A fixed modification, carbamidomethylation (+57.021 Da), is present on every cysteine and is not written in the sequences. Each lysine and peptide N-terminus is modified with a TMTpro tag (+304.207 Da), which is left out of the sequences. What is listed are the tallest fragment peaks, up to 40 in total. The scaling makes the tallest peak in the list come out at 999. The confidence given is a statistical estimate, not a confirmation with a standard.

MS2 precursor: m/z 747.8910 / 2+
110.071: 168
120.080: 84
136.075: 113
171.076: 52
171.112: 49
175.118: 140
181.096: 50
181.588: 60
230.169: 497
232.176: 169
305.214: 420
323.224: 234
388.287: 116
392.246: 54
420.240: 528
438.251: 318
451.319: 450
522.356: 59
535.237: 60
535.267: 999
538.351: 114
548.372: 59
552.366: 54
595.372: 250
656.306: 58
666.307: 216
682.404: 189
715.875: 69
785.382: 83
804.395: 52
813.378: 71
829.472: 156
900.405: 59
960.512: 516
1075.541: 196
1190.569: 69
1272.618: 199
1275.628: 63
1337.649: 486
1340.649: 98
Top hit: DN(deam)MFSGSK (0.99)
Chemical formula: C52[13C]14H105N11[15N]4O21S | Error: -0.5 ppm | Cleavages seen: 7 of 7 | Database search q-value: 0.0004 | Precursor neutral mass: 1493.767 Da
Marked peaks:
120.080 immonium F
305.214 tag ion
392.246 a1
420.240 b1
451.319 y1
535.267 b2
538.351 y2
595.372 y3
666.307 b3
682.404 y4
785.382 a4
813.378 b4
829.472 y5
900.405 b5
960.512 y6
1075.541 y7

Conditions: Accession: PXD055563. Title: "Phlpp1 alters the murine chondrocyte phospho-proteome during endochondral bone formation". The sample was obtained from Mus musculus. Experimental condition: material: chondrocytes; extract: total protein (unenriched); fraction: 03. Digested with trypsin. Acquired on Orbitrap Fusion Lumos.